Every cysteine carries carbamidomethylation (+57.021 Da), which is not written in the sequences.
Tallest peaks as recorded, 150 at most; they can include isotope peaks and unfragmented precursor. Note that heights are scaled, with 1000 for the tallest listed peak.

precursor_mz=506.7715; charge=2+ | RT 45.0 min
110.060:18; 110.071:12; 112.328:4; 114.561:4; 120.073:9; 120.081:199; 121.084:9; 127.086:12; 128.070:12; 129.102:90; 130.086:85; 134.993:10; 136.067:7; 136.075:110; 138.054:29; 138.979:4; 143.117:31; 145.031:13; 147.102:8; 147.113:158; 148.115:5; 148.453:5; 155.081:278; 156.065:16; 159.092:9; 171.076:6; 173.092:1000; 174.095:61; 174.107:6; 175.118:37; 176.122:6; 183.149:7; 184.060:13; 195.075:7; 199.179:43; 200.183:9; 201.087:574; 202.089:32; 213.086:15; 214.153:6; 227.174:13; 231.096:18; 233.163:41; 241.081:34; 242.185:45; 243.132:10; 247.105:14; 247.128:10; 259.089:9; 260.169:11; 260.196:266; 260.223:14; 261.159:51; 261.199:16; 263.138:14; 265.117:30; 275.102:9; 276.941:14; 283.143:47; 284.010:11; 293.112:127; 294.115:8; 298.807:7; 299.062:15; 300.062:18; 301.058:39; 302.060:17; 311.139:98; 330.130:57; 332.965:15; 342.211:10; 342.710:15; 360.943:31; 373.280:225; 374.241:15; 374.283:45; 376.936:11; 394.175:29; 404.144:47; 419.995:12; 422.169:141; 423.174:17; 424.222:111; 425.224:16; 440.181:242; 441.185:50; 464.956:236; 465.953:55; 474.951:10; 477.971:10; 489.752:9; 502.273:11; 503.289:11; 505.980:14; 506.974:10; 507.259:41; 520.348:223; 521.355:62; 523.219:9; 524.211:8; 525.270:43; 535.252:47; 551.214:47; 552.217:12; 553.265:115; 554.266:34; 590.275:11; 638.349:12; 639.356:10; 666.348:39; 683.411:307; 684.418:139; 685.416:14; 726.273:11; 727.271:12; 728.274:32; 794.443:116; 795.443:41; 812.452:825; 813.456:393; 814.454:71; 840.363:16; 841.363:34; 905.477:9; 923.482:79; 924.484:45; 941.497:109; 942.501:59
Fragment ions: 147.11: y1 | 260.20: y2 | 373.28: y3 | 520.35: y4 | 683.41: y5 | 342.21: y5^2 | 812.45: y6 | 941.50: y7 | 201.09: b2 | 330.13: b3 | 129.10: y1-18 | 130.09: y1-17 | 242.19: y2-18 | 794.44: y6-18 | 923.48: y7-18 | 173.09: a2 | 199.18: int. LL-28 | 227.17: int. LL | 233.16: int. FL-28 | 261.16: int. FL | 265.12: int. EY-28 | 275.10: int. EY-18 | 283.14: int. YF-28 | 293.11: int. EY | 311.14: int. YF | 374.24: int. FLL | 422.17: int. EYF-18 | 424.22: int. YFL | 440.18: int. EYF | 553.27: int. EYFL | 120.08: F immonium | 136.08: Y immonium | 121.08: F immonium iso1 | 148.12: y1 iso1 | 174.10: a2 iso1 | 200.18: int. LL-28 iso1 | 202.09: b2 iso1 | 261.20: y2 iso1 | 294.12: int. EY iso1 | 374.28: y3 iso1 | 423.17: int. EYF-18 iso1 | 425.22: int. YFL iso1 | 441.19: int. EYF iso1 | 521.36: y4 iso1 | 554.27: int. EYFL iso1 | 684.42: y5 iso1 | 685.42: y5 iso2 | 795.44: y6-18 iso1 | 813.46: y6 iso1 | 814.45: y6 iso2 | 924.48: y7-18 iso1 | 942.50: y7 iso1
Candidate: AEEYFLLK
Assignment confidence: near certain
Other candidates: none
Precursor error: +0.7 ppm
Backbone bonds with an ion: 7 of 7
Source protein: Acetylcholine receptor subunit delta (CHRND, Q07001)

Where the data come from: The biological material was derived from Homo sapiens. Enzymatic digestion was performed using trypsin. MS2 fragmentation method: HCD.